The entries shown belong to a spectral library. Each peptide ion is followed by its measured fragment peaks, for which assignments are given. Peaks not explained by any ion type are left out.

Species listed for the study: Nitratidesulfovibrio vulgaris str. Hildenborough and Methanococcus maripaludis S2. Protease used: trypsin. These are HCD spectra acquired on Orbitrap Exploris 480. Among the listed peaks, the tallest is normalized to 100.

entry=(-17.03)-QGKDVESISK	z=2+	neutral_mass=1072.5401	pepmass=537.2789
Product m/z	relative abundance %	Ion
129.102	100	y1-H2O
234.145	68	y2
147.113	47	y1
412.183	39	b4
563.305	35	y5
777.400	34	y7
434.262	24	y4
662.374	23	y6
130.087	23	y1-NH3
511.252	22	b5
528.776	21	p-H2O++ M+1
528.273	20	p-H2O++
640.296	17	b6
216.135	17	y2-H2O
727.328	15	b7
483.258	15	a5
709.315	14	b7-H2O
394.174	12	b4-H2O
102.055	11	imm E
201.124	10	int SI
347.230	9	y3
244.130	8	int KD
186.124	8	int GK
840.411	8	b8
812.422	8	a8
453.254	7	y8++
297.156	6	b3
822.403	6	b8-H2O
$$$$
Est. probability: 99%

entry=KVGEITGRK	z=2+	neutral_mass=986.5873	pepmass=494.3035
Product m/z	relative abundance %	Ion
760.434	100	y7
129.103	89	y1-H2O
859.503	56	y8
430.256	35	y8++
485.791	18	p-NH3++
574.370	16	y5
461.286	10	y4
485.295	8	p-H2O++
228.171	8	b2
380.720	7	y7++
703.415	6	y6
101.108	6	a1
421.249	5	b8++
743.409	5	y7-NH3
147.113	4	y1
414.237	3	b4
130.087	3	y1-NH3
742.431	3	y7-H2O
210.161	3	b2-H2O
200.177	3	a2
211.146	2	b2-NH3
360.237	2	y3
527.326	2	b5
$$$$
Est. probability: 99%

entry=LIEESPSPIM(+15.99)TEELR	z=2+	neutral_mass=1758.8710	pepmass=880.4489
Product m/z	relative abundance %	Ion
1188.596	100	y10
199.181	41	a2
1124.604	40	y10-CH4SO
227.176	32	b2
1275.626	31	y11
594.799	31	y10++
1004.513	31	y8
1404.679	16	y12
502.759	16	y8++
346.126	16	int EES
638.318	15	y11++
356.218	15	b3
1091.533	14	y9
485.265	12	b4
940.510	11	y8-CH4SO
572.294	11	b5
328.116	10	int EES-H2O
794.375	10	y6
459.210	9	int IEES
$$$$
Est. probability: 99%

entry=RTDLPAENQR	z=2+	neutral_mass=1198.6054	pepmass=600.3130
Product m/z	relative abundance %	Ion
591.800	100	p-NH3++
827.442	73	y7
373.184	69	b3
714.359	29	y6
591.307	26	p-H2O++
486.269	24	b4
783.404	22	b7
175.120	22	y1
417.222	20	y3
1043.520	18	y9
1025.509	13	b9
654.359	11	b6
897.445	9	b8
157.110	8	y1-H2O
942.479	8	y8
356.154	6	b3-NH3
1026.489	5	y9-NH3
112.087	4	imm R-NH3
286.151	4	y2-NH3
158.092	4	y1-NH3
258.154	3	b2
303.176	3	y2
101.071	3	imm Q
617.299	2	y5
469.240	2	b4-NH3
230.162	2	a2
$$$$
Est. probability: 99%

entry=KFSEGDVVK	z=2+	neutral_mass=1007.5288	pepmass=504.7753
Product m/z	relative abundance %	Ion
129.103	100	y1-H2O
147.113	69	y1
733.376	63	y7
880.444	57	y8
496.262	22	p-NH3++
130.087	20	y1-NH3
763.367	19	b7
664.296	16	b6
862.435	14	b8
246.182	11	y2
495.772	9	p-H2O++
345.252	8	y3
517.299	7	y5
646.349	6	y6
101.108	6	a1
120.081	6	imm F
276.172	6	b2
389.132	4	int SEGD
834.441	4	a8
746.342	4	b7-NH3
259.146	3	b2-NH3
258.162	3	b2-H2O
745.360	3	b7-H2O
844.423	3	b8-H2O
$$$$
Est. probability: 99%